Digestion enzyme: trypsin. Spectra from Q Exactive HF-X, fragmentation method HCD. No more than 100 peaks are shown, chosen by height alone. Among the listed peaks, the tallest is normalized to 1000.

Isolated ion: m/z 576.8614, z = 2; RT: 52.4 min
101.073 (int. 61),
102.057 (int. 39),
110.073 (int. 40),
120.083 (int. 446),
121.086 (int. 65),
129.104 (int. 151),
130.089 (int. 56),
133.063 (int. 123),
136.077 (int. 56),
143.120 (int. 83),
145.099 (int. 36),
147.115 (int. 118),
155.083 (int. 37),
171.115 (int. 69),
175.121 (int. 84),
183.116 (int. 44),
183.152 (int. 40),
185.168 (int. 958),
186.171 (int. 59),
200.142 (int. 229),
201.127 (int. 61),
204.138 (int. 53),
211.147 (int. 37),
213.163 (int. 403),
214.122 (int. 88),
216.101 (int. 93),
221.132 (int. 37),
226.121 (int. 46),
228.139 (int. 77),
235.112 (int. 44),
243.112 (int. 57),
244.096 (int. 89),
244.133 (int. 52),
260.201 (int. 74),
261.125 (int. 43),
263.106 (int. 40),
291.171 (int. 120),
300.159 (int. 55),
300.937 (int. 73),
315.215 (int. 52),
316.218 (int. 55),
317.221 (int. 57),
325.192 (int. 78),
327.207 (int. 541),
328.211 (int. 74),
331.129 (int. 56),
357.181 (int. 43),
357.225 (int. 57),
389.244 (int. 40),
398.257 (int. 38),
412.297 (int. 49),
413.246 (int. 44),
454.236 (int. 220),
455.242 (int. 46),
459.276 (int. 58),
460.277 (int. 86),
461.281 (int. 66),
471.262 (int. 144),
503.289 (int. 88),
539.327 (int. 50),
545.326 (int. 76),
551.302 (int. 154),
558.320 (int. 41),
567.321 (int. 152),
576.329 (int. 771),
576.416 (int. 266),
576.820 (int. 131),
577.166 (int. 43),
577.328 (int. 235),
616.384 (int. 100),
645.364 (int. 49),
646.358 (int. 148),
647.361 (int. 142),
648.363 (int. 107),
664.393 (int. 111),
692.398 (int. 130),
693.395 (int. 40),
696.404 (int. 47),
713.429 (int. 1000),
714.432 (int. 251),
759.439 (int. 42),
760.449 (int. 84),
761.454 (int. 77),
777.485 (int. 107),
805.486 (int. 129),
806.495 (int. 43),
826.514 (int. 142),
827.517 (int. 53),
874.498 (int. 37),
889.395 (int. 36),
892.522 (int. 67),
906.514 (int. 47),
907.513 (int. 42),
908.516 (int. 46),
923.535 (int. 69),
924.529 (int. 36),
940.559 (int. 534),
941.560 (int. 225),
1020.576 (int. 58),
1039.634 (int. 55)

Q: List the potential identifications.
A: LVNLPLNEIK
Probability correct: 99%

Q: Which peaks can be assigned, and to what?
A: E immonium 102.057 | y1-H2O 129.104 | y1-NH3 130.089 | y1 147.115 | LP-CO internal 183.152 | a2 185.168 | a2 13C 186.171 | NL-CO internal 200.142 | LP internal 211.147 | b2 213.163 | VN internal 214.122 | NE-CO internal 216.101 | NL internal 228.139 | NE internal 244.096 | y2 260.201 | NLP internal 325.192 | b3 327.207 | b3 13C 328.211 | LNE internal 357.181 | y3 389.244 | PLNE internal 454.236 | PLNE internal 13C 455.242 | y4 503.289 | PLNEI internal 567.321 | y6-NH3 696.404 | y6 713.429 | y6 13C 714.432 | y7 826.514 | y7 13C 827.517 | y8-NH3 923.535 | y8 940.559 | y8 13C 941.560 | y9 1039.634

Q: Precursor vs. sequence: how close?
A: The m/z calculates to 576.8530, so the error is +14.6 ppm.

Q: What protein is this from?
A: Heat-inducible transcription repressor HrcA (hrcA, A0A1D2JWR9, Brochothrix thermosphacta), residues 185 to 194.

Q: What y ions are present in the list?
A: y1, y2, y3, y4, y6, y7, y8 and y9.

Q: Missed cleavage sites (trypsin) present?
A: No.